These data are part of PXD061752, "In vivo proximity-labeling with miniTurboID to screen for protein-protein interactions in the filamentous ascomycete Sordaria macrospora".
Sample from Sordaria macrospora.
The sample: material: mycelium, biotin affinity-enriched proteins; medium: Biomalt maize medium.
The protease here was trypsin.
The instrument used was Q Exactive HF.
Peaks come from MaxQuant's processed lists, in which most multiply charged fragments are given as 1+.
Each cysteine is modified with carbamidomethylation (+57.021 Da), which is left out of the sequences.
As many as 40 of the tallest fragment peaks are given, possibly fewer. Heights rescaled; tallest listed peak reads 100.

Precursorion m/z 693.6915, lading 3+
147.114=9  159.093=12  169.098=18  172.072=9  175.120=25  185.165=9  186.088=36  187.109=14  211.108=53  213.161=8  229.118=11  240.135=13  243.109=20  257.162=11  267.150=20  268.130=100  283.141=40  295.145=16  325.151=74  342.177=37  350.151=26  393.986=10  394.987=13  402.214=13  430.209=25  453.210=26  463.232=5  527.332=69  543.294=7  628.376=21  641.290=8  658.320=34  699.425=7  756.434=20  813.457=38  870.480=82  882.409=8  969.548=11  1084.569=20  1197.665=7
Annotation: y1 +R 175.120, y5 527.332, y6 +T 628.376, y7 +A 699.425, y8 +G 756.434, y9 +G 813.457, y10 +G 870.480, y11 +V 969.548, y12 +D 1084.569, y13 +L 1197.665, b2 +LN[-17.0265] 211.108, b3 +G 268.130, b4 +G 325.151, b5 +Q 453.210, b9 882.409, a3 240.135, internal PA 169.098, internal GGG 172.072, internal GQ 186.088, internal LD 229.118, internal GGQ 243.109, internal GQP 283.141, internal PANF 430.209, internal PANFL 543.294, internal PANFLD 658.320
Call: LN[-17.0265]GGQPANFLDVGGGATPAAIR
ID confidence: 70%
Competing matches: something else (30%)
Measured neutral mass: 2078.053 Da